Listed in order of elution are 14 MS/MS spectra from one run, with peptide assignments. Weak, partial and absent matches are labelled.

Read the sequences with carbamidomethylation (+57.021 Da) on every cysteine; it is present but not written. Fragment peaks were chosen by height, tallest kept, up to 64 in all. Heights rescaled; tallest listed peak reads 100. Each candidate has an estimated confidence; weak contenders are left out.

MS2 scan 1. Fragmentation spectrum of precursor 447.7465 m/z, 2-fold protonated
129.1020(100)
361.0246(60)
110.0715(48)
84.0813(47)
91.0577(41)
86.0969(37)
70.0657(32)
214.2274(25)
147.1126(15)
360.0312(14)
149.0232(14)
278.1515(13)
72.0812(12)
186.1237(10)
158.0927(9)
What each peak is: [(147.1126, "y1+"), (278.1515, "y2+"), (186.1237, "b2+"), (129.1020, "y1-H2O+"), (72.0812, "V immonium"), (84.0813, "K-NH3 immonium")]
Interpretation: GKGFAGVMK (0.80)

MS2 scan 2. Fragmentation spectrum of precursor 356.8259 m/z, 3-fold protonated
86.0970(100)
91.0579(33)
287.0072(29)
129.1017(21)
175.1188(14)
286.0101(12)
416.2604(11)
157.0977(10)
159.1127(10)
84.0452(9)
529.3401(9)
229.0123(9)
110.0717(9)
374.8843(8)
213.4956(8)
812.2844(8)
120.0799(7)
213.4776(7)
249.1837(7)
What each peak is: no assignments
Interpretation: unknown

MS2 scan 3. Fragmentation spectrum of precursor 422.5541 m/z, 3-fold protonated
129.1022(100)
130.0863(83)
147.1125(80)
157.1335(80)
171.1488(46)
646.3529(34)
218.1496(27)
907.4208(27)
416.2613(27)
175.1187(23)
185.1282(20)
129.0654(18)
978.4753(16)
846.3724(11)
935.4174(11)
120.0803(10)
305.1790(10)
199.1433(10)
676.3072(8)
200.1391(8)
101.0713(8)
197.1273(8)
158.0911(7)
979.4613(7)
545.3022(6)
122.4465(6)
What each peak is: no assignments
Interpretation: not identified

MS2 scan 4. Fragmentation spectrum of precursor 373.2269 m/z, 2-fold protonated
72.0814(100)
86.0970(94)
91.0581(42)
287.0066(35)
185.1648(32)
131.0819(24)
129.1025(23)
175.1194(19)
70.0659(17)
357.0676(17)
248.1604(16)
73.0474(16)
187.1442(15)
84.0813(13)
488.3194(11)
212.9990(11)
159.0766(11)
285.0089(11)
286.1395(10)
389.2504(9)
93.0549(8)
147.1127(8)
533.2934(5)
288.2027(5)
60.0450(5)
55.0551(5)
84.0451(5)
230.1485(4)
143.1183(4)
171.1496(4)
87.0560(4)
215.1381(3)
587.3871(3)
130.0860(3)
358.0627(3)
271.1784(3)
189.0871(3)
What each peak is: no assignments
Interpretation: unassigned

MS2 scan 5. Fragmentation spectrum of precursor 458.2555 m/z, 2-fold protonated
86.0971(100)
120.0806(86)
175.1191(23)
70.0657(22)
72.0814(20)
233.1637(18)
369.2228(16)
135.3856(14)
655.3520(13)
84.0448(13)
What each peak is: [(175.1191, "y1+"), (369.2228, "y3+"), (655.3520, "y6+"), (233.1637, "a2+"), (70.0657, "P immonium"), (84.0448, "Q-NH3 immonium"), (86.0971, "L/I immonium"), (120.0806, "F immonium")]
Interpretation: LFTGQPPR (0.60)

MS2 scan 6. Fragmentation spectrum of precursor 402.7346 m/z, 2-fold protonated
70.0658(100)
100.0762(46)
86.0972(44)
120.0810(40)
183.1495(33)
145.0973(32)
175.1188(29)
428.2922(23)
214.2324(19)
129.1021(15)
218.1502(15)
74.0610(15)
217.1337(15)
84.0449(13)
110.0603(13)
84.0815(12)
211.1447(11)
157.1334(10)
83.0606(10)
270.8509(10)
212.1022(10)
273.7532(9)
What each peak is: no assignments
Interpretation: no peptide assigned

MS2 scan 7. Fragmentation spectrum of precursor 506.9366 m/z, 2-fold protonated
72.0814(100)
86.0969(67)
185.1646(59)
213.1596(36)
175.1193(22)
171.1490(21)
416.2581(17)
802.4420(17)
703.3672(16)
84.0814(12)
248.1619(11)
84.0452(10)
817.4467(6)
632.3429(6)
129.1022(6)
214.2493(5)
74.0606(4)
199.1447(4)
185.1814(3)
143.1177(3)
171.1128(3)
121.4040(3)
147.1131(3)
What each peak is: no assignments
Interpretation: unidentified

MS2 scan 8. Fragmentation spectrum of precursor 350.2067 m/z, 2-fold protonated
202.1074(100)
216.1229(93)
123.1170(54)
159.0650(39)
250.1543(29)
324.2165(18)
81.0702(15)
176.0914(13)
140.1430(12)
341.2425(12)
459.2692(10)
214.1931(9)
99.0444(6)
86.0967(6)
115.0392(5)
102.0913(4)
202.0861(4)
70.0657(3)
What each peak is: no assignments
Interpretation: no peptide assigned

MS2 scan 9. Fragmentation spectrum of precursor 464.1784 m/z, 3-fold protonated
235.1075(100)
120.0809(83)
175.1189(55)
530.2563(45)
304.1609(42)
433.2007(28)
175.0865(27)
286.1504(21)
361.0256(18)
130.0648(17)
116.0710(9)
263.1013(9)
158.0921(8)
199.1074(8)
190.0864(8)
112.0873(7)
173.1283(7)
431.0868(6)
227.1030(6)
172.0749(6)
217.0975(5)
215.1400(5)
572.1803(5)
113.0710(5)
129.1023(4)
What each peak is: no assignments
Interpretation: no reliable match

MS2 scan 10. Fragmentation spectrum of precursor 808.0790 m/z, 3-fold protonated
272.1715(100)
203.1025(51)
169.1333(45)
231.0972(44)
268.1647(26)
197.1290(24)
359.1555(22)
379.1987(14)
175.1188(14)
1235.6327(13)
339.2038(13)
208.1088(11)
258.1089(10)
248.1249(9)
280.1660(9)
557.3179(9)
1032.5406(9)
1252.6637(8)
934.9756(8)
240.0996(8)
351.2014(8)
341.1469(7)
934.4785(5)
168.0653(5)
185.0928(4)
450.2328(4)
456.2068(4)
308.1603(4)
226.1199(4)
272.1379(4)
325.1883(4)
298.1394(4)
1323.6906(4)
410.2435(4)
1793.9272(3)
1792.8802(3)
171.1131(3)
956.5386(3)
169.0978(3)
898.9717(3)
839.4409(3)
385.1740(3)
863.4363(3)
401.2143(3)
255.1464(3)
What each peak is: no assignments
Interpretation: unidentified

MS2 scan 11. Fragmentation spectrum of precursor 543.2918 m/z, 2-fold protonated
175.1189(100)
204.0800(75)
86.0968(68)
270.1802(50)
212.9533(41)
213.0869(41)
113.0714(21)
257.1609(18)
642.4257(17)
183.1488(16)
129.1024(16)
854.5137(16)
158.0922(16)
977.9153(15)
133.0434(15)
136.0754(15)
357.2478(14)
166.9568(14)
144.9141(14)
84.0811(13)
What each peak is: no assignments
Interpretation: no reliable match

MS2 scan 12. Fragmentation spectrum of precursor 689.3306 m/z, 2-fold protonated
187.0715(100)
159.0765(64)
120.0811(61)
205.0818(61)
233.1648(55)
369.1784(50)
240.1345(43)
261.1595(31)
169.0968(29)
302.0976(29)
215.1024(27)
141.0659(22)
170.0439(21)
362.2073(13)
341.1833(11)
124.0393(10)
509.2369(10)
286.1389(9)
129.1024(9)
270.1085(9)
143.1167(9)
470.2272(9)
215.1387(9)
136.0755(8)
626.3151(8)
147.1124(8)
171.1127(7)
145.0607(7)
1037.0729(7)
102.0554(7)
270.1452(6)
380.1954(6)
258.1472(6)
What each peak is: [(205.0818, "y2+"), (261.1595, "b2+"), (362.2073, "b3+"), (187.0715, "y2-H2O+"), (233.1648, "a2+"), (141.0659, "internal-SA-H2O"), (143.1167, "internal-AV-CO"), (159.0765, "internal-SA"), (169.0968, "internal-PA"), (171.1127, "internal-AV"), (215.1024, "internal-VD"), (215.1387, "internal-LT"), (240.1345, "internal-PAA"), (258.1472, "internal-SAV"), (270.1452, "internal-TPA"), (286.1389, "internal-AVD"), (302.0976, "internal-DAD"), (341.1833, "internal-TPAA"), (369.1784, "internal-PAAE"), (102.0554, "E immonium"), (120.0811, "F immonium")]
Interpretation: FLTPAAESAVDADA (0.60)

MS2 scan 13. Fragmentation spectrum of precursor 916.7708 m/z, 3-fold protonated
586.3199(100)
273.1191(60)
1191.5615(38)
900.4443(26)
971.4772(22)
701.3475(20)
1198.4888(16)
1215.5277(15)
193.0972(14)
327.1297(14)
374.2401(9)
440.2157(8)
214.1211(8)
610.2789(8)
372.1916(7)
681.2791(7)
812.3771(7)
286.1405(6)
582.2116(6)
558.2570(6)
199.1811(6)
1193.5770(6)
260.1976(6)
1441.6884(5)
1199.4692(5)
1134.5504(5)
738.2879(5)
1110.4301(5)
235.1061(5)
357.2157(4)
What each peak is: no assignments
Interpretation: no peptide assigned

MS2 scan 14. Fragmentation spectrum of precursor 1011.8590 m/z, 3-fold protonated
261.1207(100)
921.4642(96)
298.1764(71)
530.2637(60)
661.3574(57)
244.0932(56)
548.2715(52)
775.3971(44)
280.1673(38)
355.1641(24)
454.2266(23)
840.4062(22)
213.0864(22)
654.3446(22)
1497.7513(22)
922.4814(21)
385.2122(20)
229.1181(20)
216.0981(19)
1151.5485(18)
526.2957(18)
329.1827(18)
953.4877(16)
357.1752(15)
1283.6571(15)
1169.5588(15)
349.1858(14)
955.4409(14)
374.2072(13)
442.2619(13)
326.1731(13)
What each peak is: no assignments
Interpretation: unidentified

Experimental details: Species: Microbacterium sp. LEw-1055. Sample details: strain: Viu22. Peptides were generated by digestion with trypsin. Source instrument: Q Exactive HF.